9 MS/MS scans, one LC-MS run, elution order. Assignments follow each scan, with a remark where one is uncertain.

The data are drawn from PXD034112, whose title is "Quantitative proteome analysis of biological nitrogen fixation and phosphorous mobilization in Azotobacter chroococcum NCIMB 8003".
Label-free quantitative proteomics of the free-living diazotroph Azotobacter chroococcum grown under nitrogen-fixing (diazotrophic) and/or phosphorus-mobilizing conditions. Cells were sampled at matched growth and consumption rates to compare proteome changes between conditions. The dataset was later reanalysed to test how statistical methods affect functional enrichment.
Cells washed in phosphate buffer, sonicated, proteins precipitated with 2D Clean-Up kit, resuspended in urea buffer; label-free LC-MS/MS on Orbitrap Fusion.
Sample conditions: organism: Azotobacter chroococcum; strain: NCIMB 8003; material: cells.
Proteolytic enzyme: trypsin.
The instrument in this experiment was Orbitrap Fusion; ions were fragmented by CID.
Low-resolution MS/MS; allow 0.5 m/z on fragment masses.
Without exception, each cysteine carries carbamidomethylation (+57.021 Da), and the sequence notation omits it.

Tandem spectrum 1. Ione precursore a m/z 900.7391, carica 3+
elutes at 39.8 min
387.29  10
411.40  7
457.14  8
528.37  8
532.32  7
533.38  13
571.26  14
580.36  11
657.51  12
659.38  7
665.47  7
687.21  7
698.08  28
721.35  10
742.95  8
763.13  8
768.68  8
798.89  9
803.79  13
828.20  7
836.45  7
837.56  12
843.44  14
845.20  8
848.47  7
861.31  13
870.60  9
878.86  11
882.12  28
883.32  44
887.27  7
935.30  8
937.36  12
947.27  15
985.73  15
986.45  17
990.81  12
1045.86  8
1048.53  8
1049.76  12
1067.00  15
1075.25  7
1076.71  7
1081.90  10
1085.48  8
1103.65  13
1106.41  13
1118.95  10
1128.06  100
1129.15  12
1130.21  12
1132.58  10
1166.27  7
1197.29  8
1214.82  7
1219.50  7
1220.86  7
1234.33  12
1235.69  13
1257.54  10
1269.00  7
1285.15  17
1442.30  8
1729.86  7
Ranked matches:
1) MGAWSADSKSHVAHMNSGDFYGSEK via the M+1 peak, probability 0.90
Modifications: none
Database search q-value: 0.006
Order not shown by the fragments: M1-A3, W4-S5, D7-K9, S10-V12, A13-M15, N16-D19, F20-K25
Peak identities:
- 533.38: b5
- 657.51: b19+++
- 798.89: b15++
- 883.32: y16++
- 985.73: b19++
- 1048.53: y19++
- 1075.25: y20-H2O++
- 1085.48: y10-H2O
- 1103.65: y10
- 1220.86: y22++
- 1257.54: b12

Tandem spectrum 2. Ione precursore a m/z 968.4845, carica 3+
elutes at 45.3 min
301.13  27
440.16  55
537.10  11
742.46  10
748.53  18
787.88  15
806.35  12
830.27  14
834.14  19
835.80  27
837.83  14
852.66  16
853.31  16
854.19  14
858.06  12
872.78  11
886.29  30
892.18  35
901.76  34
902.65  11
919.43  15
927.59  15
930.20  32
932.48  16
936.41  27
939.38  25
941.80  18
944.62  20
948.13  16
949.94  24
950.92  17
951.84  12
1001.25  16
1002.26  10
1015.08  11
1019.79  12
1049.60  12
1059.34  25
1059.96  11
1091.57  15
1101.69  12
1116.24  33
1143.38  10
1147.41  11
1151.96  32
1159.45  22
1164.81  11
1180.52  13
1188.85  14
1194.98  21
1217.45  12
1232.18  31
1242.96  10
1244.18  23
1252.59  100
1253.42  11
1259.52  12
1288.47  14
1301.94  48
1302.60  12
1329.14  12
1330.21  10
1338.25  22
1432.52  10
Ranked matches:
1) TQAVNSANSQFFINHKDNAFLDHGAR via the M+1 peak, probability 0.70
2) TQAVNSANSQFFINHKDN[Deamidated]AFLDHGAR, probability 0.25
Deamidation and a 13C precursor both add about 1 Da.
Peak identities for the first candidate:
- 301.13: b3
- 440.16: y4
- 830.27: b15++
- 886.29: y8
- 892.18: y24+++
- 1001.25: b10
- 1002.26: b10 iso1
- 1059.34: y18++
- 1116.24: y19++
- 1151.96: y20++
- 1194.98: y21++
- 1232.18: b22++
- 1252.59: y22++
- 1301.94: y23++
- 1329.14: b24++

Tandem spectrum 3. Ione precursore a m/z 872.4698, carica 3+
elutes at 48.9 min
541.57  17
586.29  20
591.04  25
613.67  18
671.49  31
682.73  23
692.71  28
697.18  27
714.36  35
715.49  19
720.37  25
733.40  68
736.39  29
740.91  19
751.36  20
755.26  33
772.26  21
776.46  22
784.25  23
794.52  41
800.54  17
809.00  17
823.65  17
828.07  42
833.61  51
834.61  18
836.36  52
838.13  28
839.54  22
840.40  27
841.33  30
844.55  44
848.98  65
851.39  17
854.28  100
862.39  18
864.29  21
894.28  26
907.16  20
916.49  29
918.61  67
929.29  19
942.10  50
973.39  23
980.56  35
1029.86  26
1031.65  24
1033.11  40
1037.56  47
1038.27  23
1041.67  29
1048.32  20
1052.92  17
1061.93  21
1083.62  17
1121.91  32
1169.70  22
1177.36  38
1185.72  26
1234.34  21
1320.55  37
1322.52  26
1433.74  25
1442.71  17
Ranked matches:
1) LGELKDQVVAKLSGEEGQPSSSEVK via the M+1 peak, probability 0.90
Modifications: none
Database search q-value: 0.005
Order not shown by the fragments: L1-K5, D6-K11, S13-G14, G17-Q18, P19-V24
Peak identities:
- 720.37: b14++
- 733.40: y7
- 784.25: b7 or b15++
- 823.65: b24+++
- 848.98: b16++
- 918.61: y9
- 1037.56: y20++
- 1320.55: y13
- 1433.74: y14

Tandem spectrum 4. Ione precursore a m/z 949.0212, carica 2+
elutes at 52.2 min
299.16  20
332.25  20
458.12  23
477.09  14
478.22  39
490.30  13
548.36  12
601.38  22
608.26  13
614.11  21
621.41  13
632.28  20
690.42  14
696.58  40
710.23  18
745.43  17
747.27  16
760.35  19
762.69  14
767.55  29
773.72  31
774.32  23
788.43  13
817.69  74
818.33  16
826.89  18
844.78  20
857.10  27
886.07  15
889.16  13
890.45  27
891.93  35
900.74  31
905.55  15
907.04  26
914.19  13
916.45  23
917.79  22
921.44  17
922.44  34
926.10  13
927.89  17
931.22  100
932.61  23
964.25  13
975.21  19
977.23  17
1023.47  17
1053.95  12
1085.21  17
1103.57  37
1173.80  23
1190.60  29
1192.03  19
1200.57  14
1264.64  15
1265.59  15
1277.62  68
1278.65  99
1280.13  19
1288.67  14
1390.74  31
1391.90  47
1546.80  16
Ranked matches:
1) VYSGVLSSGDSVINSVKGK via the M+1 peak, probability 0.75
2) VYSGVLSSGDSVLNSVKGK via the M+1 peak, probability 0.25
Mass alone cannot separate the I and L versions.
Peak identities for the first candidate:
- 332.25: y3
- 478.22: a5
- 601.38: b6-H2O
- 632.28: y6
- 745.43: y7
- 773.72: y16++
- 817.69: y17++
- 1103.57: y11
- 1190.60: y12
- 1264.64: b13
- 1265.59: b13 iso1
- 1277.62: y13
- 1390.74: y14
- 1546.80: y16

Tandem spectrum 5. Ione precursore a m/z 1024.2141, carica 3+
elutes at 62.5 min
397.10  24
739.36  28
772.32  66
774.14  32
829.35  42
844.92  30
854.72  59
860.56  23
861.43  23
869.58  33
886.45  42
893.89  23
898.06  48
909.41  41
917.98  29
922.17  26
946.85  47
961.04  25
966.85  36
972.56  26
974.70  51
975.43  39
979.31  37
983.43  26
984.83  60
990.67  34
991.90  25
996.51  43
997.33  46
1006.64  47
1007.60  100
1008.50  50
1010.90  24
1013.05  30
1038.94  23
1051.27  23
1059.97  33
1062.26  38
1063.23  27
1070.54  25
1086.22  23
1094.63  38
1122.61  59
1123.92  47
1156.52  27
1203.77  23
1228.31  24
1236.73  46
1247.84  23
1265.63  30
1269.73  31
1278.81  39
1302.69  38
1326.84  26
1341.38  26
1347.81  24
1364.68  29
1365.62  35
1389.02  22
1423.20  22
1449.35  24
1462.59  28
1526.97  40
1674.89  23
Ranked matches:
1) LFKEGADVKEGQQLYQIDPSVYEATLK via the M+1 peak, probability 0.90
Modifications: none
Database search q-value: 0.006
Order not shown by the fragments: L1-K3, E4-V8, K9-Q12, Q13-L14, Y15-Q16, P19-S20, V21-L26
Peak identities:
- 772.32: b14++
- 844.92: b15-H2O++
- 860.56: b8
- 917.98: b16++
- 974.70: b17++
- 975.43: b26+++
- 1007.60: y9
- 1008.50: y9 iso1
- 1122.61: y10
- 1123.92: b20++
- 1156.52: b11-H2O
- 1203.77: y21-H2O++
- 1302.69: b12
- 1341.38: y24++
- 1462.59: b26++
- 1526.97: y13

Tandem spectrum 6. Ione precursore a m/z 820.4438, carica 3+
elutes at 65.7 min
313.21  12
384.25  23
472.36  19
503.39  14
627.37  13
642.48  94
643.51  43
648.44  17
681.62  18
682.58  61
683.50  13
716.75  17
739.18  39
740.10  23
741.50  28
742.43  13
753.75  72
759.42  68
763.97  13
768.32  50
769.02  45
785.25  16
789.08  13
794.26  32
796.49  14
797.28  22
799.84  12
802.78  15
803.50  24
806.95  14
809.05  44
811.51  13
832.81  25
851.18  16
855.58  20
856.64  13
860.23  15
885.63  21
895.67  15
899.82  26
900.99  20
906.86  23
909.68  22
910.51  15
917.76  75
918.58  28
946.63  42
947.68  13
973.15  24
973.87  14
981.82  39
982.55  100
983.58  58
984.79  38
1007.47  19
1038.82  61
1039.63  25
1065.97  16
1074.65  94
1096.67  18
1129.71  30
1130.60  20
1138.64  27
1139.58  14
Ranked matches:
1) ALQAIEGLKGDNEDQNVGIALLR, carrying a sodium ion in place of a proton (+21.982 Da) at an undetermined site, probability 0.90
Peak identities:
- 313.21: b3
- 384.25: b4
- 472.36: y4
- 642.48: y6
- 643.51: y6 iso1
- 681.62: b13++
- 682.58: y12++
- 739.18: b14++
- 741.50: y7
- 742.43: y7 iso1
- 759.42: y21+++ or y14-H2O++
- 768.32: y14++
- 796.49: b8
- 802.78: b15++
- 832.81: y15++
- 855.58: y8
- 856.64: y8 iso1
- 860.23: b16++
- 909.68: b17++
- 917.76: y17++
- 981.82: y18++ or b10
- 1038.82: y19++
- 1096.67: b11

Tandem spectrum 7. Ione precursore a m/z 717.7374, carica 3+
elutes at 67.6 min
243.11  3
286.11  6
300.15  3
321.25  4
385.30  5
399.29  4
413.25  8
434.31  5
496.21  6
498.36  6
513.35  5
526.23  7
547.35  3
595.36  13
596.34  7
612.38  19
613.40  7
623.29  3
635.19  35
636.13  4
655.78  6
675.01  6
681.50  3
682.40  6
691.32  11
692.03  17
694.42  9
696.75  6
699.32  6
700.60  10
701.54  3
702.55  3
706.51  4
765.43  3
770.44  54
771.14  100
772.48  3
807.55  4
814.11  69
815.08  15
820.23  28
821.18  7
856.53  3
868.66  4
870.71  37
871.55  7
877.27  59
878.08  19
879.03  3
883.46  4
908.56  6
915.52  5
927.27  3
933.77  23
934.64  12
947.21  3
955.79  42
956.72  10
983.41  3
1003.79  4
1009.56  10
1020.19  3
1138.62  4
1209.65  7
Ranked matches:
1) ADVLNVSAIPDEAPTELLRK, probability 0.99
Modifications: none
Order not shown by the fragments: D2-V3, P10-A13, P14-K20
Peak identities:
- 286.11: b3
- 496.21: b5-NH3
- 513.35: b5
- 595.36: b6-NH3
- 596.34: b6-NH3 iso1
- 612.38: b6
- 613.40: b6 iso1
- 635.19: y11++
- 691.32: y12++
- 694.42: y19+++
- 699.32: b7
- 770.44: b8 or y14++
- 820.23: y15++
- 856.53: y7
- 877.27: y16++
- 883.46: b9
- 933.77: y17++

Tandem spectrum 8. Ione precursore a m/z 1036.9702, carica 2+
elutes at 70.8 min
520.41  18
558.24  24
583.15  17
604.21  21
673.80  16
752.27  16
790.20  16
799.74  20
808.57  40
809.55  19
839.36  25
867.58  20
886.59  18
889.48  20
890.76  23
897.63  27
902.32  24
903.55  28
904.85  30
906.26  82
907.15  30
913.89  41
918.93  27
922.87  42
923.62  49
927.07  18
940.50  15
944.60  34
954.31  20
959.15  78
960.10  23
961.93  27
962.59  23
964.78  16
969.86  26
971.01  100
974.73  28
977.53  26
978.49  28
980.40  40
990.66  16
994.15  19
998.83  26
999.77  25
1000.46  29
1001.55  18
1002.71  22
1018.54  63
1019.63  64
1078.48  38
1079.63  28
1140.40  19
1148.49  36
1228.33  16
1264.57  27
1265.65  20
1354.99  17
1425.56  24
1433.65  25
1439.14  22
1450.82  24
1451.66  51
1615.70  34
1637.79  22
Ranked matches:
1) GYAGSWGEWGNHPDTPVEL via the M+1 peak, probability 0.80
2) another sequence or form, probability 0.20
Peak identities:
- 558.24: y5
- 604.21: b6-H2O
- 752.27: y7-H2O
- 790.20: b8-H2O
- 808.57: b15++ or b8
- 889.48: y8-H2O
- 971.01: b18++
- 1078.48: y10
- 1079.63: y10 iso1
- 1264.57: y11
- 1265.65: y11 iso1
- 1433.65: y13-NH3
- 1450.82: y13
- 1615.70: b15

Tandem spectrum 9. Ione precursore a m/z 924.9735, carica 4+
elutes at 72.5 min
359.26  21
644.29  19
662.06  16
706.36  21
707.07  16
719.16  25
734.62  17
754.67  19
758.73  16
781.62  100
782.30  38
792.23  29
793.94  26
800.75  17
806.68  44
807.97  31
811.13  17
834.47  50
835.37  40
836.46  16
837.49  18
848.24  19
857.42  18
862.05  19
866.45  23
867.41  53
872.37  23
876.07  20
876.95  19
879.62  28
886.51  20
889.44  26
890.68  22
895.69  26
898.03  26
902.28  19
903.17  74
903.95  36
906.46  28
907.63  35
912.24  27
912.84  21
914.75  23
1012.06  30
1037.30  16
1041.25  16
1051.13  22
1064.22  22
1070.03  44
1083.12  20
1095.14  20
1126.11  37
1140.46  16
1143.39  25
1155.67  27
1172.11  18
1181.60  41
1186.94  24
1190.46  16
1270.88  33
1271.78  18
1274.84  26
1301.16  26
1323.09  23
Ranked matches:
1) GQYVAGSILGKPVPGYLEEDNANPSSDTETFVALR via the M+2 peak, probability 0.70
2) GQYVAGSILGKPVPGYLEEDN[Deamidated]ANPSSDTETFVALR via the M+1 peak, probability 0.10
3) GQYVAGSILGKPVPGYLEEDNAN[Deamidated]PSSDTETFVALR via the M+1 peak, probability 0.05
Deamidation and a 13C precursor both add about 1 Da.
Peak identities for the first candidate:
- 359.26: y3
- 662.06: y12++
- 706.36: y6
- 872.37: b9-NH3
- 889.44: b9
- 906.46: b18-H2O++
- 1186.94: b23++
- 1270.88: b13
- 1271.78: b13 iso1
- 1323.09: b26++